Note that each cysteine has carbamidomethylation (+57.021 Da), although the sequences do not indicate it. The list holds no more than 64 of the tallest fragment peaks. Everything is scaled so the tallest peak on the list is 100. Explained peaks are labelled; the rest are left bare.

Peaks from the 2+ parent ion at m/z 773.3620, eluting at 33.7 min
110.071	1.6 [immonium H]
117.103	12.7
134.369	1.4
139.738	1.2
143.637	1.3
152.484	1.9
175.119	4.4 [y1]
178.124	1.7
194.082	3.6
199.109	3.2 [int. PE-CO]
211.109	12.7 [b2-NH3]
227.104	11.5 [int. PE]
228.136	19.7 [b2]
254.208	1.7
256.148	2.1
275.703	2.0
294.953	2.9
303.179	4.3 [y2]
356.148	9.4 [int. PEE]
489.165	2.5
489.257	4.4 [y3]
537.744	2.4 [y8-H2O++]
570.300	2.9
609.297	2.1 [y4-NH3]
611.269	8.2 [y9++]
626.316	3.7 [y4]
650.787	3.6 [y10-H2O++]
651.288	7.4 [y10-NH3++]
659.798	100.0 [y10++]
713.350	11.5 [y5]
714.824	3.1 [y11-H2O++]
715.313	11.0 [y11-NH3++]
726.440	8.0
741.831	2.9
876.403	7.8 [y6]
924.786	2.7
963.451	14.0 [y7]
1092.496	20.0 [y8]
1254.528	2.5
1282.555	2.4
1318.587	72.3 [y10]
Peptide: VQPEESYSHWQR
Confidence in the match: near certain, 99%
Molecular formula: C68H96N20O22
Error: +5.6 ppm
Share of listed intensity explained: 86%
Backbone bonds with an ion: 10 of 11
Protein match: Sulfite oxidase, mitochondrial (SUOX, P51687)
Residues: 386-397
Species: Homo sapiens
Measured neutral mass: 1544.709 Da

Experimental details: The analysed material came from Homo sapiens. How were the ions fragmented? By HCD.